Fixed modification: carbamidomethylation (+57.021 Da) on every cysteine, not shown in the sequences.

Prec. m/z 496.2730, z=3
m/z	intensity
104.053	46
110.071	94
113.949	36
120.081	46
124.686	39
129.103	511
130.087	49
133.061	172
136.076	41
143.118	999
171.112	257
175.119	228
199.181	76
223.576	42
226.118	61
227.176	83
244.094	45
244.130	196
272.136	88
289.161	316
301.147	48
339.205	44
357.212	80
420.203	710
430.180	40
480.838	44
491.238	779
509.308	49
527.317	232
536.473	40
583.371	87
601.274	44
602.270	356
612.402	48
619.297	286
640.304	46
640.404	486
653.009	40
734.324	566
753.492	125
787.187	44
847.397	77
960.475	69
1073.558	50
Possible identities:
1. GLDKLLIDQAMNR, firm, 99%
Molecular formula: C63H111N19O20S
Precursor mass error: -0.1 ppm
Intensity explained: 79%
Taxon: Nitrososphaera viennensis
Order not fixed by the main ion series: G1-L2, D3-K4
Peaks accounted for:
104.053	46	M immonium
110.071	94	?
113.949	36	?
120.081	46	?
124.686	39	?
129.103	511	?
130.087	49	?
133.061	172	?
136.076	41	?
143.118	999	a2
171.112	257	b2
175.119	228	y1
199.181	76	internal LL-CO
223.576	42	?
226.118	61	?
227.176	83	internal LL
244.094	45	internal DQ
244.130	196	internal DK
272.136	88	y2-NH3
289.161	316	y2
301.147	48	?
339.205	44	?
357.212	80	internal LDK
420.203	710	y3
430.180	40	?
480.838	44	?
491.238	779	y4
509.308	49	b5-H2O
527.317	232	b5
536.473	40	?
583.371	87	?
601.274	44	?
602.270	356	y5-NH3
612.402	48	?
619.297	286	y5
640.304	46	?
640.404	486	b6
653.009	40	?
734.324	566	y6
753.492	125	b7
787.187	44	?
847.397	77	y7
960.475	69	y8
1073.558	50	y9

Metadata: The material is from Nitrososphaera viennensis EN76. Recorded for this sample: strain: EN76; material: cells; treatment: copper limitation (TETA chelator); time: 13 days; extract: TRIzol protein extract. Digest: trypsin. MS instrument: Q Exactive Plus. Fragment peaks have been charge-reduced to 1+ wherever their charge could be determined.